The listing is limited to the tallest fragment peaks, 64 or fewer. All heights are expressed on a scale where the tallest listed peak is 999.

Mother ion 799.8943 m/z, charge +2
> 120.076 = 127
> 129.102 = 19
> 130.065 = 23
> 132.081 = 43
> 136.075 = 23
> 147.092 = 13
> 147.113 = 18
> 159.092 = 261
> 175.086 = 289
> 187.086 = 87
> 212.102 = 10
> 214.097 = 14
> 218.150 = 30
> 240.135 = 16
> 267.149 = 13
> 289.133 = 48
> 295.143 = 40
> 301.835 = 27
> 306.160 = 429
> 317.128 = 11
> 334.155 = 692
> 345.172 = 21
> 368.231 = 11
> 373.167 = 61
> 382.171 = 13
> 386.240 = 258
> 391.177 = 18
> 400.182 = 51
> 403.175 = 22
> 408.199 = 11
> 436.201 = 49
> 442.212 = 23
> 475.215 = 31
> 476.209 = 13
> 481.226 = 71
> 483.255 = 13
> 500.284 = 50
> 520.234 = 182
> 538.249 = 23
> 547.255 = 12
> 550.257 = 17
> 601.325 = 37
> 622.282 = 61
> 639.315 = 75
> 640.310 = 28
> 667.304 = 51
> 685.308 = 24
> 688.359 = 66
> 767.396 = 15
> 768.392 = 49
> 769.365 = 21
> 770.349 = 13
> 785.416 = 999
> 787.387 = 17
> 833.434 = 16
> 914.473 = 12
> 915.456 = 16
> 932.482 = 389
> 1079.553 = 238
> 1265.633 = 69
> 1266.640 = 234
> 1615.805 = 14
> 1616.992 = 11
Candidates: {"FWWFFPSTNPAAK": "99%"}
Chemical formula: C82H103N17O17
Theoretical neutral mass: 1597.7718 Da
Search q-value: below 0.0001
Order not fixed by the main ion series: F1-W2, P10-A11
Explained peaks:
> 120.076 = 127 (?)
> 129.102 = 19 (y1-18)
> 130.065 = 23 (?)
> 132.081 = 43 (?)
> 136.075 = 23 (?)
> 147.092 = 13 (?)
> 147.113 = 18 (y1)
> 159.092 = 261 (immonium W)
> 175.086 = 289 (?)
> 187.086 = 87 (?)
> 212.102 = 10 (internal-NP)
> 214.097 = 14 (?)
> 218.150 = 30 (y2)
> 240.135 = 16 (internal-PAA)
> 267.149 = 13 (internal-FF-28)
> 289.133 = 48 (?)
> 295.143 = 40 (internal-FF)
> 301.835 = 27 (?)
> 306.160 = 429 (a2)
> 317.128 = 11 (?)
> 334.155 = 692 (b2)
> 345.172 = 21 (internal-WW-28)
> 368.231 = 11 (y4-18)
> 373.167 = 61 (internal-WW)
> 382.171 = 13 (?)
> 386.240 = 258 (y4)
> 391.177 = 18 (?)
> 400.182 = 51 (internal-PSTN)
> 403.175 = 22 (?)
> 408.199 = 11 (?)
> 436.201 = 49 (?)
> 442.212 = 23 (?)
> 475.215 = 31 (?)
> 476.209 = 13 (?)
> 481.226 = 71 (internal-WFF)
> 483.255 = 13 (y5-17)
> 500.284 = 50 (y5)
> 520.234 = 182 (b3)
> 538.249 = 23 (?)
> 547.255 = 12 (?)
> 550.257 = 17 (?)
> 601.325 = 37 (y6)
> 622.282 = 61 (?)
> 639.315 = 75 (?)
> 640.310 = 28 (?)
> 667.304 = 51 (b4)
> 685.308 = 24 (?)
> 688.359 = 66 (y7)
> 767.396 = 15 (?)
> 768.392 = 49 (y8-17)
> 769.365 = 21 (?)
> 770.349 = 13 (?)
> 785.416 = 999 (y8)
> 787.387 = 17 (?)
> 833.434 = 16 (?)
> 914.473 = 12 (y9-18)
> 915.456 = 16 (y9-17)
> 932.482 = 389 (y9)
> 1079.553 = 238 (y10)
> 1265.633 = 69 (y11)
> 1266.640 = 234 (?)
> 1615.805 = 14 (?)
> 1616.992 = 11 (?)

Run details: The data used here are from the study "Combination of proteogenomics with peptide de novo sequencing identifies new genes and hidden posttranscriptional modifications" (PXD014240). The sample derives from Sordaria macrospora. The enzyme used for digestion was trypsin.